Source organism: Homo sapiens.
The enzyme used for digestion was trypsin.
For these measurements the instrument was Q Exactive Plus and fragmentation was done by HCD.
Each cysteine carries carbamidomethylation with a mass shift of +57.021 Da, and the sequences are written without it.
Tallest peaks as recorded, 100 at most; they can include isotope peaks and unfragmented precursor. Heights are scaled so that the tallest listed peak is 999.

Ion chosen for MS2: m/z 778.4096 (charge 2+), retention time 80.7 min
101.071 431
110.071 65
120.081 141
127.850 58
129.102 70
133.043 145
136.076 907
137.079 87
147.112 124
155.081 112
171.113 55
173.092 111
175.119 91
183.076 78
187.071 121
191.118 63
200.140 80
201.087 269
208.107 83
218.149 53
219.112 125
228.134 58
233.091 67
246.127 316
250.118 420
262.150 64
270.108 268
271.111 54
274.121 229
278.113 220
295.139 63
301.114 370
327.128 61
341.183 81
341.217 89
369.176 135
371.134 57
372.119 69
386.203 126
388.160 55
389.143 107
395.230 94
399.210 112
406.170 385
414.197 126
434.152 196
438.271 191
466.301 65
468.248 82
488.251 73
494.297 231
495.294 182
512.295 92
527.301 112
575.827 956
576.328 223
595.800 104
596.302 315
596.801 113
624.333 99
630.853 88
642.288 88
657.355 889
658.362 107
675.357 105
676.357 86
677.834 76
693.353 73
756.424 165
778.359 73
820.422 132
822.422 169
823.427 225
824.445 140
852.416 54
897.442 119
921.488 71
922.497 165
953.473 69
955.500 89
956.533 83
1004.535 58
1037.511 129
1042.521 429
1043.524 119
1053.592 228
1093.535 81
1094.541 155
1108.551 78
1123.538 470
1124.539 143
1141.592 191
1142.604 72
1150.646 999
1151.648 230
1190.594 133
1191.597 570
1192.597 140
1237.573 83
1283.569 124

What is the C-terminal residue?
Lysine, i.e. K.

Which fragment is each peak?
147.112,y1 +K
218.149,y2 +A
657.355,y7
756.424,y8 +V
956.533,y10 +TV
1053.592,y11 +P
527.301,y11(2+)
1150.646,y12 +P
575.827,y12(2+)
278.113,b2 +NY
406.170,b3 +Q
129.102,y1-18
200.140,y2-18
630.853,y13-18(2+)
388.160,b3-18
389.143,b3-17
1093.535,b11-17
250.118,a2
327.128,internal PGGD
395.230,internal PPTV
494.297,internal PPTVV
101.071,Imm-Q
136.076,Imm-Y
137.079,Imm-Y M+1
576.328,y12(2+) M+1
658.362,y7 M+1
1151.648,y12 M+1

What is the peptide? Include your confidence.
1. NYQPPTVVPGGDLAK (confidence 0.99)